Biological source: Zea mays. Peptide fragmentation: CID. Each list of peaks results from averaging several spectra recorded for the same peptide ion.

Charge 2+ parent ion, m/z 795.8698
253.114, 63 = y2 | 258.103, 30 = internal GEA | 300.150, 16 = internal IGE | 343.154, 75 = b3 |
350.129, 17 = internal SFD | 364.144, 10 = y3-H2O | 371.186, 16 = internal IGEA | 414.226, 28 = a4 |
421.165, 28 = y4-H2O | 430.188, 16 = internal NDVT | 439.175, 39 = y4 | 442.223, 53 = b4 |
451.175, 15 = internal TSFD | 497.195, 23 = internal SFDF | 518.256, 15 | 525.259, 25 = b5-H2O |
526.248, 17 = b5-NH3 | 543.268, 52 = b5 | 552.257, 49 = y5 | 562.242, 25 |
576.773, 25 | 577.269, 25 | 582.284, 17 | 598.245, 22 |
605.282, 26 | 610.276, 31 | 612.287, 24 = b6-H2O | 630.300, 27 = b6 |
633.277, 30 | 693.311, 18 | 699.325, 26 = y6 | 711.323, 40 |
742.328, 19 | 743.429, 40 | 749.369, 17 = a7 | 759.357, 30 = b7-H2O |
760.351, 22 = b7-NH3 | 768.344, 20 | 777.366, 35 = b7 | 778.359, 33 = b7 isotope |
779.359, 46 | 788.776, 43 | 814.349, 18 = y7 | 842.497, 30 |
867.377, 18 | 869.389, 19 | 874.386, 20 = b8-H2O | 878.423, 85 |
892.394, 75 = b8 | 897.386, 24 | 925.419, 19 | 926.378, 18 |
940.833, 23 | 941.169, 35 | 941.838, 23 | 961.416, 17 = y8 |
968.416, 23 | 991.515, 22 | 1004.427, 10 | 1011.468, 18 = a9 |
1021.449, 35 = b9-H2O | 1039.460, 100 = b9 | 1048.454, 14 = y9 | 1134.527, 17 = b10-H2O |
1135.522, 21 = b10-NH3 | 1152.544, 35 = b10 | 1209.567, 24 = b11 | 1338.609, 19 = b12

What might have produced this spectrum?
#1 LNDVTSFDFIGEAY, probability 99%

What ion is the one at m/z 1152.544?
The ion observed at m/z 1152.544 is b10. It represents the first 10 residues (LNDVTSFDFI), charge 1+.